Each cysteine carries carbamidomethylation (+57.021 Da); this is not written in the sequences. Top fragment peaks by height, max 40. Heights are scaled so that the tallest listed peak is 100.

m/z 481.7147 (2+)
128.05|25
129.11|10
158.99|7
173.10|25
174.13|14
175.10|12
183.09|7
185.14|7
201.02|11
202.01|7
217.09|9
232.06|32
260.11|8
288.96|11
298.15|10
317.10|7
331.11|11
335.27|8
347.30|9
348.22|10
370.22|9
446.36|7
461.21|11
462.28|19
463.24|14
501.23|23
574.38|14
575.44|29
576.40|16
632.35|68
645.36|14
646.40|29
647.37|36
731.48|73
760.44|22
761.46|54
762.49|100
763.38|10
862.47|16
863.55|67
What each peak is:
185.14	y1
232.06	b2
317.10	y5²⁺
331.11	b3
370.22	y3
446.36	y7²⁺
462.28	b4
501.23	y4
632.35	y5
731.48	y6
760.44	b7-H2O
Best candidate: ACVMMQGR[Label:13C(6)15N(4)] (very strong, 99%)
PTMs: a heavy SILAC label on R8
Theoretical neutral mass: 961.4171 Da
Intensity explained: 32%
Backbone bonds with an ion: 6 of 7
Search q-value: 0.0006
Protein's organism: Homo sapiens
Precursor neutral mass: 961.415 Da

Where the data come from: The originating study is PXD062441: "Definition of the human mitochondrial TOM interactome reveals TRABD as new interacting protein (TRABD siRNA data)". The specimen is from Homo sapiens. Experimental condition: strain: HEK293 Flp-In T-REx; material: whole cell lysate; medium: SILAC DMEM high glucose with 10% dialyzed FBS; time: 72 h after siRNA transfection; silac mix: TRABD siRNA versus non-targeting siRNA. Digestion enzyme: trypsin. Fragmentation was carried out by HCD, with Orbitrap Ascend as the instrument. The fragment scans are low resolution (about ±0.5 m/z).